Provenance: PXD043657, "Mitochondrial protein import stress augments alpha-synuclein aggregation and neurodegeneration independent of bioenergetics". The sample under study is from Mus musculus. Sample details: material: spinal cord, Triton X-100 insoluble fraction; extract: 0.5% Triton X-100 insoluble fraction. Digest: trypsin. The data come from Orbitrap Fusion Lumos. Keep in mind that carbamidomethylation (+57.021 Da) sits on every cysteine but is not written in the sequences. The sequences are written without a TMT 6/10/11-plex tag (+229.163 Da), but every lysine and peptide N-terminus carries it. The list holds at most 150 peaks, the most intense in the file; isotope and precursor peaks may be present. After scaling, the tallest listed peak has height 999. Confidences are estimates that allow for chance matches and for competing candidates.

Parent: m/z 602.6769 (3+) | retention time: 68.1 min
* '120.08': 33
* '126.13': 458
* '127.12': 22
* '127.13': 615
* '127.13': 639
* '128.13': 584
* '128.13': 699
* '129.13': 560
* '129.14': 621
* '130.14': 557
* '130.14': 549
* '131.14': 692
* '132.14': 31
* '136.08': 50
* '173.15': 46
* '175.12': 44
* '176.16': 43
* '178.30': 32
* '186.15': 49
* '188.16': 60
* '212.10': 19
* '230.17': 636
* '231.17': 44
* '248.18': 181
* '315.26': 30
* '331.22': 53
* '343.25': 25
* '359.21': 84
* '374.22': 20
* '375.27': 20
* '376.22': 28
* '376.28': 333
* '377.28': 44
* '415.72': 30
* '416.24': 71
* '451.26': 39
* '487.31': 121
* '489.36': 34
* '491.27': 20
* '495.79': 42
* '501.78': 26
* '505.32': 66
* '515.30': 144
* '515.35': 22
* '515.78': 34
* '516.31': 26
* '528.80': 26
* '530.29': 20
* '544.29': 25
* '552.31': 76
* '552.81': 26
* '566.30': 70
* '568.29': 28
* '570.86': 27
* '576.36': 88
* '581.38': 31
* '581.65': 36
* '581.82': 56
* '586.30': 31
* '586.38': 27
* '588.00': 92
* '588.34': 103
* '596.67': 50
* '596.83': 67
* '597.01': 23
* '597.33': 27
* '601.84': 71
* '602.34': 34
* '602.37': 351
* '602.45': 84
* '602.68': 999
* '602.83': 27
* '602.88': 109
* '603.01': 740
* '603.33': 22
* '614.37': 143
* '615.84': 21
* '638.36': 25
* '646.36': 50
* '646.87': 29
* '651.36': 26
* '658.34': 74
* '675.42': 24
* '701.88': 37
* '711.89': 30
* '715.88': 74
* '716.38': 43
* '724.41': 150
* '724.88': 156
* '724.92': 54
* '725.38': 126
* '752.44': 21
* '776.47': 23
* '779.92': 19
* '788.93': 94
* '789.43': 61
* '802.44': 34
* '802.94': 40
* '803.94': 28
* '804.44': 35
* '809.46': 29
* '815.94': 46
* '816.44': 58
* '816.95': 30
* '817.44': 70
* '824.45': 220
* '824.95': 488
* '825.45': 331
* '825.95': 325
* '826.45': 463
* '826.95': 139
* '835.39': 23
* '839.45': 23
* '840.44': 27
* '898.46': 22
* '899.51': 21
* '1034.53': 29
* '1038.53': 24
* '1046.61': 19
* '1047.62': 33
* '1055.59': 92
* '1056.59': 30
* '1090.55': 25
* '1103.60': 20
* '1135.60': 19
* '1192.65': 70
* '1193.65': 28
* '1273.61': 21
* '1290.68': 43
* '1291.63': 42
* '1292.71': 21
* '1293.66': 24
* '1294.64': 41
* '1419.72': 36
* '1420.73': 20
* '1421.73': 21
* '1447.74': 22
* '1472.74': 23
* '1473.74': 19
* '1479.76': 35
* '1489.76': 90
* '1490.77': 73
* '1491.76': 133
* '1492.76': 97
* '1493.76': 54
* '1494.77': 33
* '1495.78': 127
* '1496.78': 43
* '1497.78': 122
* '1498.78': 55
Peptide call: unidentified
Precursor neutral mass: 1805.009 Da